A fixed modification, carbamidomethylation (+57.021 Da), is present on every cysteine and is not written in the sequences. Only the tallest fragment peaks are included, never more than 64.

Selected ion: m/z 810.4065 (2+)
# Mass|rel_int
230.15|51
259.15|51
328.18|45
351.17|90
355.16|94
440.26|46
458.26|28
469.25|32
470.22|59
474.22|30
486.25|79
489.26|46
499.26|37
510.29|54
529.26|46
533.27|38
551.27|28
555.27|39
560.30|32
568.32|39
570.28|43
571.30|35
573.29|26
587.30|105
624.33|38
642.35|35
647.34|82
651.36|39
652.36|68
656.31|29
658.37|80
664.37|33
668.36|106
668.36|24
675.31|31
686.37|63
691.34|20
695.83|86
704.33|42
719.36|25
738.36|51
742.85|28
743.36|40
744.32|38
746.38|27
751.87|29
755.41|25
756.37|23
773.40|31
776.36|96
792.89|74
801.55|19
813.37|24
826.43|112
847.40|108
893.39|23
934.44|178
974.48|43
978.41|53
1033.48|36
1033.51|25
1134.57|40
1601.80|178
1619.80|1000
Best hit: VLDGTTVSAESADLNK
Confidence: very strong, 99%
Lower-ranked matches: n/a
Modifications: none; Calculated monoisotopic mass: 1618.8050 Da; Mass error: -4.0 ppm; Bond coverage: 9 of 15; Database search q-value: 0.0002; Protein match: Outer membrane autotransporter barrel domain protein (Amuc_0687, B2UPY9); Measured neutral mass: 1618.798 Da; Cleavage: one end was not made by the enzyme; Order not shown by the fragments: V1-L2, G4-T5, A9-E10, D13-K16
Identified fragments:
489.26 → y4
560.30 → y5
647.34 → y6
847.40 → y8
934.44 → y9
1033.51 → y10
1134.57 → y11
704.33 → y14++
328.18 → b3
486.25 → b5
587.30 → b6
686.37 → b7
773.40 → b8
695.83 → y14-NH3++
751.87 → y15-H2O++
668.36 → b7-H2O
755.41 → b8-H2O
826.43 → b9-H2O
458.26 → a5
658.37 → a7
1619.80 → parent

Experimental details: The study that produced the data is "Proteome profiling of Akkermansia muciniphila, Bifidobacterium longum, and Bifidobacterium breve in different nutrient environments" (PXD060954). The sample is from Akkermansia muciniphila ATCC BAA-835. Sample conditions: strain: ATCC BAA-835; treatment: monoculture; medium: BHI base medium; material: cell pellet; time: 24 h. Cleavage enzyme: trypsin. Measured on timsTOF Pro.